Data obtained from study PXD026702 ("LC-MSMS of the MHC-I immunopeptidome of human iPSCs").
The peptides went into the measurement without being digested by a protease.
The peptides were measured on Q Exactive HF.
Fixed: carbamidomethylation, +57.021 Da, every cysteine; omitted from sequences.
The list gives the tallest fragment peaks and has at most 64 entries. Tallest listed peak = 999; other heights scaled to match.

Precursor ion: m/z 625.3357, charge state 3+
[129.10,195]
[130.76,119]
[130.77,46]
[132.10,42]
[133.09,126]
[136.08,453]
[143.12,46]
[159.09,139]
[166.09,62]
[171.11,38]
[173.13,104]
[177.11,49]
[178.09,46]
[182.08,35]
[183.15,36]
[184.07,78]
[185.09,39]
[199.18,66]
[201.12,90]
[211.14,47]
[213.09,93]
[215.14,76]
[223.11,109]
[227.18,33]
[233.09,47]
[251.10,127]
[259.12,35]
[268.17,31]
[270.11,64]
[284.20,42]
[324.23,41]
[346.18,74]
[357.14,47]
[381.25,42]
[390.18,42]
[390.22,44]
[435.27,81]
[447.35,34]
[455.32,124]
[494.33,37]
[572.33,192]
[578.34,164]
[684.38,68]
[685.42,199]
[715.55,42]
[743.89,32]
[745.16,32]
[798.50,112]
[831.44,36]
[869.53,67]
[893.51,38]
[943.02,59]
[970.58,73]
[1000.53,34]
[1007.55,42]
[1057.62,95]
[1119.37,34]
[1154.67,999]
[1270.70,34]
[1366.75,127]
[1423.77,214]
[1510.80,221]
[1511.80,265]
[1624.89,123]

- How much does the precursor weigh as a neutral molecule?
  Result 1872.985 Da; calc: (m/z − 1.00728) × 3.

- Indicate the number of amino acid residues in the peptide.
  17 amino acid residues.

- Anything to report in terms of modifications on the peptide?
  No, none.

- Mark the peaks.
  132.10 y1
435.27 y3
572.33 y4
685.42 y5
798.50 y6
869.53 y7
970.58 y8
1057.62 y9
1154.67 y10
1366.75 y12
1423.77 y13
1510.80 y14
251.10 b2
233.09 b2-H2O
346.18 b3-H2O
223.11 a2
173.13 internal-SL-CO
185.09 internal-PS
199.18 internal-IL-CO
201.12 internal-SL
213.09 internal-PD
227.18 internal-IL
270.11 internal-GPD
357.14 internal-SGPD
136.08 immonium Y
1511.80 y14+i

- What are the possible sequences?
  1. YSLSGPDPSTAILHFRL [90%]

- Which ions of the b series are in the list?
  b2.

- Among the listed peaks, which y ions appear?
  y1, y3, y4, y5, y6, y7, y8, y9, y10, y12, y13 and y14.